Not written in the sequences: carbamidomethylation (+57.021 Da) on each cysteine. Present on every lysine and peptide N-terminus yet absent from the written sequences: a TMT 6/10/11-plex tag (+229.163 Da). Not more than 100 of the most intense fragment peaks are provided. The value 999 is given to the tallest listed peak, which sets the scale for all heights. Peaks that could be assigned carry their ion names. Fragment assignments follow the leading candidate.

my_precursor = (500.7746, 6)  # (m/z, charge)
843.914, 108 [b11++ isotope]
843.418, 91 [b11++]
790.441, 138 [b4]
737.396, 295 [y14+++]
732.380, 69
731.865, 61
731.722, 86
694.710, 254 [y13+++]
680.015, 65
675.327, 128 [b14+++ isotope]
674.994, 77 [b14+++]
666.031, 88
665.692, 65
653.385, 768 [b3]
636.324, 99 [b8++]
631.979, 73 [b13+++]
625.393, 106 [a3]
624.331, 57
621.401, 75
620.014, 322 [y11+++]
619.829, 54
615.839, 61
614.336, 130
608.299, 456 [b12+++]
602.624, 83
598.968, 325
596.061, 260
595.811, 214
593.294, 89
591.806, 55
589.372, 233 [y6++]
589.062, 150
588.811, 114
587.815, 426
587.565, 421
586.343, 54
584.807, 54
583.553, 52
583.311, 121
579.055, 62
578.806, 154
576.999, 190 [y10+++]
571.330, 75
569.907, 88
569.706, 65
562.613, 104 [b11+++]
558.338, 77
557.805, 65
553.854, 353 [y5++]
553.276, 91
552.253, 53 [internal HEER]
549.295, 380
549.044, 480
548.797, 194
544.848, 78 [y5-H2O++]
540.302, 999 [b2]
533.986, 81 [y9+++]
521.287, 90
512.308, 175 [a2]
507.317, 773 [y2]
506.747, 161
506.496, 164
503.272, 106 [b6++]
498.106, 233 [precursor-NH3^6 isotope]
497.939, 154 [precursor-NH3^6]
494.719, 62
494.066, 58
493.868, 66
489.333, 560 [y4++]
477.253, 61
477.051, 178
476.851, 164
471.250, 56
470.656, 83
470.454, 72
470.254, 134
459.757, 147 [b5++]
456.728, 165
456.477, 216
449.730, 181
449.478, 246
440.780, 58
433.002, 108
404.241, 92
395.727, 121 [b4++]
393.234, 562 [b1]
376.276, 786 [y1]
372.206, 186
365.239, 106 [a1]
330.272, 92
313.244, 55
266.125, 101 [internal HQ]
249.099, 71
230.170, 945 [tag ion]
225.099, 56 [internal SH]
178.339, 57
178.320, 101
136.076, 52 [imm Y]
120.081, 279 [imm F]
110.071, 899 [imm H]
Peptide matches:
#1 YFLHQSHEEREHAEKLMK [near certain]
Chemical formula: C126[13C]12H214N33[15N]3O36S; Cleavages seen: 15 of 17; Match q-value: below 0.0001; Neutral mass: 2998.604 Da

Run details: The biological material was derived from Homo sapiens. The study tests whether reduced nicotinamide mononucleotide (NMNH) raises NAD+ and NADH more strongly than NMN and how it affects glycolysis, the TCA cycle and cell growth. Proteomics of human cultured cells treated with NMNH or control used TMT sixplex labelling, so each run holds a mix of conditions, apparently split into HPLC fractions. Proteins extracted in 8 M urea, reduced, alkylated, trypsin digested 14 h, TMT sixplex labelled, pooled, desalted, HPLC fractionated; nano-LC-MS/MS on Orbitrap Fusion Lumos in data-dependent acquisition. The sample: material: cultured cells. Protease for the digest: trypsin. Tandem mass spectra were obtained on Orbitrap Fusion Lumos by means of HCD fragmentation.